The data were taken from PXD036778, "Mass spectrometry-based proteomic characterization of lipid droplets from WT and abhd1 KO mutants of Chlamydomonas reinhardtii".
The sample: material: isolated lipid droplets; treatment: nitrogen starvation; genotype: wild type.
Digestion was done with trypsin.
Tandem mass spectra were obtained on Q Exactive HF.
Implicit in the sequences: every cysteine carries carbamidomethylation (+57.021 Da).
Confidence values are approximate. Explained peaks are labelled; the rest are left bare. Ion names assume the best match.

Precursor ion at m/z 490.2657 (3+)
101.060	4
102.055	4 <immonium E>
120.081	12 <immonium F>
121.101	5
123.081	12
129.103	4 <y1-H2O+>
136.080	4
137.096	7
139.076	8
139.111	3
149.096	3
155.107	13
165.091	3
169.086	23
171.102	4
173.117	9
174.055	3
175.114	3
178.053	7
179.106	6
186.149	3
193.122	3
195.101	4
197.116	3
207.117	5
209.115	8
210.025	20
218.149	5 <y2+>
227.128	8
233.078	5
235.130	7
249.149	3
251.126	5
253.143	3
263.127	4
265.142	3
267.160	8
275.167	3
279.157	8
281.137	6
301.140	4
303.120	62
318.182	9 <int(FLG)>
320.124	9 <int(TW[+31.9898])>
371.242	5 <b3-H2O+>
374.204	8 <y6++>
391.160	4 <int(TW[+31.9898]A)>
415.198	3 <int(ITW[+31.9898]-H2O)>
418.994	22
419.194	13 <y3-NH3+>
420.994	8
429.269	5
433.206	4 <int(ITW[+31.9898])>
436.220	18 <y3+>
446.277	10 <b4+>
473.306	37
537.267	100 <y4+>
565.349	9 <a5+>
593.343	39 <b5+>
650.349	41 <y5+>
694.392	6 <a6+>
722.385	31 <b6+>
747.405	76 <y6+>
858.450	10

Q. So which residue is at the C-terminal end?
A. It is lysine (K).

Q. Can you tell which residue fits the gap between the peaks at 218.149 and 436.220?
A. The residue matching the gap of 218.071 is tryptophan (W) with dioxidation, residue mass 218.069.

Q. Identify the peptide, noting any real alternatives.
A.
#1 KFLGFEPITW[+31.9898]AK	0.90

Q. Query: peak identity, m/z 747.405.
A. The peak at m/z 747.405 belongs to y6+, i.e. the last 6 residues (PITWAK), charge 1+.

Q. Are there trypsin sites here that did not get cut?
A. 1 (after K1).

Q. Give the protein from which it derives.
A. ADP,ATP carrier protein (CHLRE_08g358526v5, A8JID6), residues 79 to 90.